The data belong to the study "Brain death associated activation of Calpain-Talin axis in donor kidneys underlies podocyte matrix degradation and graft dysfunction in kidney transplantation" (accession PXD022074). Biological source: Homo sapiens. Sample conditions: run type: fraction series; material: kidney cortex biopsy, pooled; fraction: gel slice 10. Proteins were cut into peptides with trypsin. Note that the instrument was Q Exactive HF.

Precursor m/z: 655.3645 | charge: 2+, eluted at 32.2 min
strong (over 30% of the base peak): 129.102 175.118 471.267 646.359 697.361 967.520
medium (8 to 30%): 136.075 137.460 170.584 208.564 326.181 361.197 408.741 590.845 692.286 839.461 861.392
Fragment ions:
ion	m/z
y(1)	175.118
prec-H2O²⁺	646.359
y(7)	697.361
b(9)	967.520
y(5)	471.267
y(3)-NH3	326.181
y(11)²⁺	590.845
b(7)	839.461
Hits:
  ELTRLPEGAPAR: fairly confident, 90%
Mods: none | Calculated monoisotopic mass: 1308.7150 Da | Precursor mass error: -0.4 ppm | Backbone bonds with an ion: 5 of 11 | Measured neutral mass: 1308.714 Da | Order taken from the database: L2-L5, P6-E7, G8-A9, P10-A11